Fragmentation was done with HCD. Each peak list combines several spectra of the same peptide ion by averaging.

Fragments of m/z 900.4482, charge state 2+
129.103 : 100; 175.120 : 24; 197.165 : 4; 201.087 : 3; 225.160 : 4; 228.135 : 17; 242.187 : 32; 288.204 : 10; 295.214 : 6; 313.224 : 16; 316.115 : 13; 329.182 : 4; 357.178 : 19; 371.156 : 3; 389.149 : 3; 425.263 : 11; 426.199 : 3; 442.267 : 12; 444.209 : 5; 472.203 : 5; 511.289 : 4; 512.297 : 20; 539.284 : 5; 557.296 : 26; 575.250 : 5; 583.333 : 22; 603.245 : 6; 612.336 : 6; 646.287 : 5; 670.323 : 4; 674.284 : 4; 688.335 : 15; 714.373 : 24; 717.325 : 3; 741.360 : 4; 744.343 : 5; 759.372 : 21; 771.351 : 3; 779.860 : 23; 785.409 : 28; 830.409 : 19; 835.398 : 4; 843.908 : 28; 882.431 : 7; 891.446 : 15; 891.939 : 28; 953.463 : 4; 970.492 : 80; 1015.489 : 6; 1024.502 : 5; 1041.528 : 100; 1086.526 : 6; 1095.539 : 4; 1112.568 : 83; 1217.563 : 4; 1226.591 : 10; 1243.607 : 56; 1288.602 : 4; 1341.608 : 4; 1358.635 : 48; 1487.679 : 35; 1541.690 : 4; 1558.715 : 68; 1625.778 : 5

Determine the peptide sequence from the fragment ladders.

The precursor sits at m/z 900.4482 with charge 2+, so the neutral mass is 1798.882 Da.

y ions in order from the C-terminus, measured from water plus a proton (19.018):
y1 175.120: +156.102 = R
y2 288.204: +113.084 = L/I
y3 425.263: +137.059 = H
y4 512.297: +87.034 = S
y5 583.333: +71.036 = A
y6 714.373: +131.040 = M
y7 785.409: +71.036 = A
y9 970.492: +185.083 = maybe A + N, or G + Q; order not shown
y10 1041.528: +71.036 = A
y11 1112.568: +71.040 = A
y12 1243.607: +131.039 = M
y13 1358.635: +115.028 = D
y14 1487.679: +129.044 = E
y15 1558.715: +71.036 = A
From the last y ion to the whole peptide (MH+): 241.17 = maybe K + L/I; order not shown

From the N-terminus, the b series, with one proton (1.007) as its origin:
b2 242.187: +241.180 = maybe K + L/I; order not shown
b3 313.224: +71.037 = A
b4 442.267: +129.043 = E
b5 557.296: +115.029 = D
b6 688.335: +131.039 = M
b7 759.372: +71.037 = A
b8 830.409: +71.037 = A
b10 1015.489: +185.080 = maybe A + N, or G + Q; order not shown
b11 1086.526: +71.037 = A
b12 1217.563: +131.037 = M
b13 1288.602: +71.039 = A
b(n) 1625.778: +337.176 = a stretch that the mass alone does not identify
Step from the final b ion to the whole peptide (MH+ - H2O): 156.10 = R

That gives (241.180 Da)AEDMAA(185.080 Da)AMASHLR; these steps do not settle the rest. Any L could be I.

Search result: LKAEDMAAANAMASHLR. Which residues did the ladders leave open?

LK weighs 241.179, for the gap of 241.180.
AN weighs 185.080, for the gap of 185.080.
Total: 1798.882 Da calculated, 1798.882 Da from the precursor.

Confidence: 0.99
Labelled peaks: y1 at 175.12 | internal AE at 201.09 | b2-NH3 at 225.16 | b2 at 242.19 | y2 at 288.20 | b3-H2O at 295.21 | b3 at 313.22 | internal AED at 316.12 | internal KAE at 329.18 | internal DMAA at 389.15 | y3 at 425.26 | b4 at 442.27 | internal KAED at 444.21 | y4 at 512.30 | b5-H2O at 539.28 | b5 at 557.30 | y5 at 583.33 | b6-H2O at 670.32 | b6 at 688.34 | y6 at 714.37 | b7-H2O at 741.36 | y14(2+) at 744.34 | b7 at 759.37 | y15-NH3(2+) at 771.35 | y15(2+) at 779.86 | y7 at 785.41 | b8 at 830.41 | y16-NH3(2+) at 835.40 | y16(2+) at 843.91 | y8-NH3 at 882.43 | prec-H2O(2+) at 891.45 | prec-NH3(2+) at 891.94 | y9-NH3 at 953.46 | y9 at 970.49 | b10 at 1015.49 | y10-NH3 at 1024.50 | y10 at 1041.53 | b11 at 1086.53 | y11-NH3 at 1095.54 | y11 at 1112.57 | b12 at 1217.56 | y12-NH3 at 1226.59 | y12 at 1243.61 | b13 at 1288.60 | y13-NH3 at 1341.61 | y13 at 1358.64 | y14 at 1487.68 | y15-NH3 at 1541.69 | y15 at 1558.72 | b16 at 1625.78